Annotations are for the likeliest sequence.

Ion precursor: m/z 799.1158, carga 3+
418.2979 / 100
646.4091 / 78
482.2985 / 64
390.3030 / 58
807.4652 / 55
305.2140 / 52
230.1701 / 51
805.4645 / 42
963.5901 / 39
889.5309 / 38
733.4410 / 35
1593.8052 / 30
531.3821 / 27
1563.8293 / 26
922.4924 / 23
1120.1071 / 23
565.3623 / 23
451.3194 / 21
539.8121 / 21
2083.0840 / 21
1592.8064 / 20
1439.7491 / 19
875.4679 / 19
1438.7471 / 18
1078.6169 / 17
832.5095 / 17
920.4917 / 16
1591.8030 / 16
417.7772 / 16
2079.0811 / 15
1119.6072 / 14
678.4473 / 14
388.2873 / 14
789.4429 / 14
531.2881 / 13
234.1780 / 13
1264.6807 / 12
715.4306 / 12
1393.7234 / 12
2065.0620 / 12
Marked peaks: 451.32 [y_1 +K[+304.2071]], 565.36 [y_2 +N], 678.45 [y_3 +L], 417.78 [y_4++ +R], 963.59 [y_5 +E], 482.30 [y_5++], 1078.62 [y_6 +D], 539.81 [y_6++], 1264.68 [y_8 +AD], 1393.72 [y_9 +E], 1563.83 [y_11 +GI], 875.47 [y_13++ +SV], 418.30 [b_1 +[+304.2071]-I], 531.38 [b_2 +L], 646.41 [b_3 +D], 733.44 [b_4 +S], 832.51 [b_5 +V], 889.53 [b_6 +G], 715.43 [b_4-H2O], 390.30 [a_1], 305.21 [whole tag]
Match: [+304.2071]-ILDSVGIEADDERLNK[+304.2071]
Confidence in the match: 0.99
Other contenders: none in contention
Modified residues: a TMTpro tag on the N-terminus and a TMTpro tag on K16 | Formula: C91[13C]14H177N23[15N]4O35 | Calculated mass: 2394.3251 Da | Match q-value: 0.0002 | Measured neutral mass: 2394.326 Da

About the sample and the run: Sample species: Rattus norvegicus. Recorded for this sample: material: whole brain. The proteins had been digested by trypsin. For these measurements the instrument was Orbitrap Fusion and fragmentation was done by HCD.